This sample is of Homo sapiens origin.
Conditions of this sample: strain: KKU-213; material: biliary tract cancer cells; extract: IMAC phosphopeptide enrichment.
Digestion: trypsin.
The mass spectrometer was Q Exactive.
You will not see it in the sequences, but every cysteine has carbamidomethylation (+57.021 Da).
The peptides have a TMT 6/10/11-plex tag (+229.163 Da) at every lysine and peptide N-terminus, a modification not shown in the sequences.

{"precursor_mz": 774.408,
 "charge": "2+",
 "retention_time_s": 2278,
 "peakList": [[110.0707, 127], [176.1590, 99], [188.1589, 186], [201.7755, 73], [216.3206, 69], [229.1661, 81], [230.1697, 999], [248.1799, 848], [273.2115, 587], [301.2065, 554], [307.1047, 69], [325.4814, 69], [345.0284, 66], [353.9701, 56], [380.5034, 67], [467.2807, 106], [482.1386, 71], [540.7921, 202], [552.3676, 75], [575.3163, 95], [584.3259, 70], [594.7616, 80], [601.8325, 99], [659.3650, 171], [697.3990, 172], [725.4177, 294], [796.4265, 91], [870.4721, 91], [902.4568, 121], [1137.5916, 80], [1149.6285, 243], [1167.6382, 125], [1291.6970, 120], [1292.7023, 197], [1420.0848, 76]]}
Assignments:
  870.4721 y5
  301.2065 b1 +A
  1149.6285 y8-H3PO4
  575.3163 y8-H3PO4++
  273.2115 a1
  725.4177 precursor-H3PO4++
  110.0707 immonium H
  230.1697 whole tag
Call: APT[Phospho]VHEMPK
Conf.: 90%
Modified residues: phosphorylation on T3
Calculated monoisotopic mass: 1546.7984 Da
Matched intensity: 46%
Bond coverage: 2 of 8
Measured neutral mass: 1546.801 Da